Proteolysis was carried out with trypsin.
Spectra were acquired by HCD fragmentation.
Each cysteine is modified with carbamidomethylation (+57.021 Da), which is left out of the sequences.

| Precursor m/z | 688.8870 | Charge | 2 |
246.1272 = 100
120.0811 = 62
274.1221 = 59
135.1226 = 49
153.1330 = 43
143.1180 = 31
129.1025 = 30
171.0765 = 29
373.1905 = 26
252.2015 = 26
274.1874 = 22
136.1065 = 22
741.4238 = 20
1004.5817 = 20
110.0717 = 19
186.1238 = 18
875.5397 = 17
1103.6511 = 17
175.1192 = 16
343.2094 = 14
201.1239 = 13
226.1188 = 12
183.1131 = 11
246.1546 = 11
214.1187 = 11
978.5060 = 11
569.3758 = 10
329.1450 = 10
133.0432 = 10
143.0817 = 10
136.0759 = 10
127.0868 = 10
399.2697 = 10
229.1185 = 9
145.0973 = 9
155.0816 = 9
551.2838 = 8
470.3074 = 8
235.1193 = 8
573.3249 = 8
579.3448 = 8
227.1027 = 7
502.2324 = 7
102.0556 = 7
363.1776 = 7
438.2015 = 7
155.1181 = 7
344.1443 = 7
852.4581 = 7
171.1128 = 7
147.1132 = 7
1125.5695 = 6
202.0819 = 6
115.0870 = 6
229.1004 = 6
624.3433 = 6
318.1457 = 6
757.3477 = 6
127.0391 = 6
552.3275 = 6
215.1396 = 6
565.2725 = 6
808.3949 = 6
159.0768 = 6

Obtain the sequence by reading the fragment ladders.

For precursor m/z 688.8870 and charge 2+: neutral mass 1375.759 Da.

y ladder from the C-terminus, baseline water + proton = 19.018:
y1 153.1330: +134.1152 = K(+6.02)
y2 252.2015: +99.0685 = V
y3 399.2697: +147.0682 = F
y4 470.3074: +71.0377 = A
y5 569.3758: +99.0684 = V
y7 741.4238: +172.0480 = a gap, perhaps D + G
y8 875.5397: +134.1159 = K(+6.02)
y9 1004.5817: +129.0420 = E
y10 1103.6511: +99.0694 = V
From the last y ion to the intact peptide (MH+): 273.12 = a gap, perhaps C(+57.02) + L/I, or S + W

b ions read from the N-terminal end; the starting point is a proton (1.007):
b2 274.1221: +273.1148 = a gap, perhaps C(+57.02) + L/I, or S + W
b3 373.1905: +99.0684 = V
b4 502.2324: +129.0419 = E
b? 808.3949: +306.1625 = residues not identified by this step
b? 978.5060: +170.1111 = a gap, perhaps A + V, or G + L/I
b? 1125.5695: +147.0635 = F
Going from the last b ion to the whole peptide (MH+ minus water): 233.19 = residues not identified by this step

These steps get as far as {273.1148}VEK(+6){172.0480}VAFVK(+6), leaving the gaps open.

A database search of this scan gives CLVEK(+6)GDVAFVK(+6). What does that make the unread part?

C(cam)L accounts for the 273.1148 gap (calc. 273.115).
GD accounts for the 172.0480 gap (calc. 172.048).
Total: 1375.757 Da calculated, 1375.759 Da from the precursor.

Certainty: almost certain
What each peak is:
* 102.0556 = imm. E
* 120.0811 = imm. F
* 133.0432 = a(1)
* 135.1226 = y(1)-H2O
* 136.1065 = y(1)-NH3
* 143.1180 = internal-VA-CO
* 153.1330 = y(1)
* 171.1128 = internal-VA
* 201.1239 = internal-VE-CO
* 229.1185 = internal-VE
* 246.1272 = a(2)
* 252.2015 = y(2)
* 274.1221 = b(2)
* 373.1905 = b(3)
* 399.2697 = y(3)
* 470.3074 = y(4)
* 502.2324 = b(4)
* 552.3275 = y(10)^2
* 569.3758 = y(5)
* 741.4238 = y(7)
* 808.3949 = b(7)
* 875.5397 = y(8)
* 978.5060 = b(9)
* 1004.5817 = y(9)
* 1103.6511 = y(10)
* 1125.5695 = b(10)